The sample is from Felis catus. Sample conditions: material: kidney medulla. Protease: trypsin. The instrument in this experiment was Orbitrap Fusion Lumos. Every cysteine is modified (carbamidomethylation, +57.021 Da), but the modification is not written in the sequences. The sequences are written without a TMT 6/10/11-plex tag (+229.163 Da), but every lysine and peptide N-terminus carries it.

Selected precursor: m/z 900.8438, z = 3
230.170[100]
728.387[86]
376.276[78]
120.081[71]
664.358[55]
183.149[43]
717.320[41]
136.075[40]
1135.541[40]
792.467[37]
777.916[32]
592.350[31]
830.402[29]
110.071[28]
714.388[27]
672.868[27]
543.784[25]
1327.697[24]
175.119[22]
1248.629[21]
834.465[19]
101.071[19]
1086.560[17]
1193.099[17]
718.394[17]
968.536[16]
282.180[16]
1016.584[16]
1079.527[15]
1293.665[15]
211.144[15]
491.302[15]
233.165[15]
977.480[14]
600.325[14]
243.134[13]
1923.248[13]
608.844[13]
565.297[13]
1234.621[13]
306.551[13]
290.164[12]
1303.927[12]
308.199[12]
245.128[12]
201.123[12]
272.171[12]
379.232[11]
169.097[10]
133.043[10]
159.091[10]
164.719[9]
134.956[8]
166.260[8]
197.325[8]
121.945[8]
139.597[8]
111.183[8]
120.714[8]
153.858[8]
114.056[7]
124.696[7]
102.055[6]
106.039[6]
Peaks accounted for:
* 376.276 = y1 +K
* 491.302 = y2 +D
* 592.350 = y3 +T
* 792.467 = y5 +SL
* 1086.560 = b7
* 543.784 = b7(2+)
* 600.325 = b8(2+) +L
* 1327.697 = b9 +Q
* 664.358 = b9(2+)
* 728.387 = b10(2+) +Q
* 777.916 = b11(2+) +V
* 834.465 = b12(2+) +L
* 1016.584 = y7-NH3
* 101.071 = immonium Q
* 102.055 = immonium E
* 230.170 = tag ion
Rank 1: LREEEAELQQVLQLSLTDK 99%
Molecular formula: C112[13C]8H204N28[15N]2O39
Monoisotopic mass: 2699.5111 Da
Precursor mass error: -0.6 ppm
Explained intensity: 41%
Cleavages seen: 10 of 18
Precursor neutral mass: 2699.510 Da
Residues the ladder does not order: L1-E7, Q13-L14, S15-L16